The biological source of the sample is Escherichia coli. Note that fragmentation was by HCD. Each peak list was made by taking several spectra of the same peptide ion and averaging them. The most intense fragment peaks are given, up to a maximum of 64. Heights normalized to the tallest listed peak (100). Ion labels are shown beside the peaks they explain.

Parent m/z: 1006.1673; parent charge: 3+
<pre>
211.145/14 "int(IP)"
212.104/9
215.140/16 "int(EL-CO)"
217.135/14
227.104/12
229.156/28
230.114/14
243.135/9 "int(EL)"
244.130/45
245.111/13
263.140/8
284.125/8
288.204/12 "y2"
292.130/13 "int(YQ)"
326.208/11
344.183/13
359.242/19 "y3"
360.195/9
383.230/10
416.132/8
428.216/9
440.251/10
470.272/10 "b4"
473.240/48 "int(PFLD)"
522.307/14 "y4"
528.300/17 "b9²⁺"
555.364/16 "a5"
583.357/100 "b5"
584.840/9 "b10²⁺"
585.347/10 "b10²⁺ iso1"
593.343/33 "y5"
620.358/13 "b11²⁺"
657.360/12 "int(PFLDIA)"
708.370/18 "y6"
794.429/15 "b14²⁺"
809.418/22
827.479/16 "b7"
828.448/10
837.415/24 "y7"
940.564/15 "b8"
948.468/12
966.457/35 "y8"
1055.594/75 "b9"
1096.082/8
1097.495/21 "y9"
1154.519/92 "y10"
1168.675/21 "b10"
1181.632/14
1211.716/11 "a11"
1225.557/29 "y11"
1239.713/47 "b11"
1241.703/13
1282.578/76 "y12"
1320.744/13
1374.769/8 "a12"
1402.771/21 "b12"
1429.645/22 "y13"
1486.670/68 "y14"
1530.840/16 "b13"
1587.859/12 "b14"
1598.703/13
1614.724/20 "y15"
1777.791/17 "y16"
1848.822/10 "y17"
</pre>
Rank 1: ARELIPFLDIAYQGFGAGMEEDAYAIR
Match confidence: 0.99
Modifications: none; Monoisotopic mass: 3015.4800 Da; Explained intensity: 76%; Bonds covered: 21 of 26; Order taken from the database: A1-L4, P6-F7, I26-R27